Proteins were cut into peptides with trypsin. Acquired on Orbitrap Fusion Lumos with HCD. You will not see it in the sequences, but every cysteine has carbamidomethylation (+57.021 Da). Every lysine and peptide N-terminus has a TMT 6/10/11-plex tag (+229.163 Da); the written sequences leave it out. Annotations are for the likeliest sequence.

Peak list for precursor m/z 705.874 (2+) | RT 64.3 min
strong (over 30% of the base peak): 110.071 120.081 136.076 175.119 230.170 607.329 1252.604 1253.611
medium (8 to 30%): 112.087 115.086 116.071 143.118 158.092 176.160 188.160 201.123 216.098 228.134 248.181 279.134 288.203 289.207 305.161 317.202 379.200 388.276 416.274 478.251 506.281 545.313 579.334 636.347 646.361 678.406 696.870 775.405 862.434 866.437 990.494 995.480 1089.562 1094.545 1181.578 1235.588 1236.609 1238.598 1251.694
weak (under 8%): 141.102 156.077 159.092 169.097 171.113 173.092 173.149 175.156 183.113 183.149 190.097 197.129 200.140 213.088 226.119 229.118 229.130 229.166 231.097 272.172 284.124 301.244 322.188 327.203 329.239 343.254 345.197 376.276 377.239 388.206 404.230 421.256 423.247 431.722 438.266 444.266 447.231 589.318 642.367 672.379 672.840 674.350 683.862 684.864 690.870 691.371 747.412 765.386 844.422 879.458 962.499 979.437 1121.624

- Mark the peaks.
  112.087: imm R-NH3
120.081: imm F
158.092: y1-NH3
175.119: y1
230.170: tag ion
289.207: a1
305.161: y2-NH3
317.202: b1
322.188: y2
388.276: a2
404.230: y3-NH3
416.274: b2
421.256: y3
545.313: b3
636.347: y5
646.361: b4
696.870: precursor-H2O++
747.412: a5
765.386: y6
775.405: b5
844.422: b6-H2O
862.434: b6
866.437: y7
962.499: a7
990.494: b7
995.480: y8
1089.562: b8
1094.545: y9

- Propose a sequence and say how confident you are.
  SVETESQVFR - 99%

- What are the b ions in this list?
  b1, b2, b3, b4, b5, b6, b7 and b8.

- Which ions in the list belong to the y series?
  y1, y2, y3, y5, y6, y7, y8 and y9.